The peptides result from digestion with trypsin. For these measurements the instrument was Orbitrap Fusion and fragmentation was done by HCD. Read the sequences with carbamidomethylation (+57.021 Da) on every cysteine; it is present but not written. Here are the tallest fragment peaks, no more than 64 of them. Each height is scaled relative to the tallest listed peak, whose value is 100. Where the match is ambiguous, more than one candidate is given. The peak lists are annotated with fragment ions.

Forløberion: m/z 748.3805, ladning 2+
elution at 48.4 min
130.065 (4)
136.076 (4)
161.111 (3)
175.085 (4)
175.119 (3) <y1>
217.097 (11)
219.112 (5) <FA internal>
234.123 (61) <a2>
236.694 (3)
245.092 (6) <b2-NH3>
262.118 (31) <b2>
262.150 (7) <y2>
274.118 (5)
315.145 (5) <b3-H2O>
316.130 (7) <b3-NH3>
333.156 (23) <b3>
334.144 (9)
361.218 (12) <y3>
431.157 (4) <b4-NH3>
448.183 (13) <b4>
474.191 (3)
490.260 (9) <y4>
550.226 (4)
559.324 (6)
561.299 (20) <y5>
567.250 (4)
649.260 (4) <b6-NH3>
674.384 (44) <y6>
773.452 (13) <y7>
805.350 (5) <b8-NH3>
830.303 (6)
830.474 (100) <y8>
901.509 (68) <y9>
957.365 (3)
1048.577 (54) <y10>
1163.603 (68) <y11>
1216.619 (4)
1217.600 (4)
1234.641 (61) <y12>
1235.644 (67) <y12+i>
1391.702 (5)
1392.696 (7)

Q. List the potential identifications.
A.
1) NFADFAGVLAEVSR (prob. 99%)